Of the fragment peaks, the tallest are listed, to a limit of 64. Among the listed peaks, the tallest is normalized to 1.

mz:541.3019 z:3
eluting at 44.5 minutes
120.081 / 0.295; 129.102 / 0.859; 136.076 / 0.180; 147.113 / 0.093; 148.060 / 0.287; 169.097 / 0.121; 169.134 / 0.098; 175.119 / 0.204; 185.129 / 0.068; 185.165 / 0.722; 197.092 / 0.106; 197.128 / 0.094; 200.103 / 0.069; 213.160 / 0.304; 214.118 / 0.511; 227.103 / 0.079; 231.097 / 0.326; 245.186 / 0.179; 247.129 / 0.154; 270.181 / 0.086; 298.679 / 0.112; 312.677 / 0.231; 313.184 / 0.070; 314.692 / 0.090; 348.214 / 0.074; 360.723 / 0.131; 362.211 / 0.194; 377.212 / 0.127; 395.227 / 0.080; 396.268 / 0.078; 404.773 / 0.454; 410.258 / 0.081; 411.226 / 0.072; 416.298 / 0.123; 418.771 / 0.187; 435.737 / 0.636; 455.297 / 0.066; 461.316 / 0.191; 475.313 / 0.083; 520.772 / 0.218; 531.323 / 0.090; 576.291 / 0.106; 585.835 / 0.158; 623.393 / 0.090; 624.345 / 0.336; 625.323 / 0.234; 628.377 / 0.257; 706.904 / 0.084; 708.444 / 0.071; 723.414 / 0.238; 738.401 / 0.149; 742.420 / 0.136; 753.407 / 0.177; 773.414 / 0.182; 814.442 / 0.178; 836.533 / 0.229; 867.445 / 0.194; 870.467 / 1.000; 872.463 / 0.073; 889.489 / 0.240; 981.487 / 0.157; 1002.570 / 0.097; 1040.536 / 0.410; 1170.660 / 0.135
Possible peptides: {"VGIIAQPEGPEDIKR": "85%", "VGIIAQPEGEPDIKR": "5%"}
These differ by one swap of neighbours.
Monoisotopic mass: 1620.8835 Da
Error: +0.2 ppm
Explained intensity: 19%
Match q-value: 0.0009
Protein's organism: Fervidobacterium pennivorans
Measured neutral mass: 1620.884 Da
Peak assignments for the leading candidate: 129.10 -> a2, 175.12 -> y1, 270.18 -> b3, 416.30 -> y3, 520.77 -> y9++, 531.32 -> y4, 576.29 -> y10-NH3++, 753.41 -> y14-NH3++, 814.44 -> y7, 1040.54 -> y9

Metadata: The origin of the sample is Fervidobacterium pennivorans DSM 9078. Sample conditions: strain: DSM 9078; genome: CP003260. Enzymatic digestion was performed using trypsin. Mass spectrometer used: Orbitrap Exploris 480.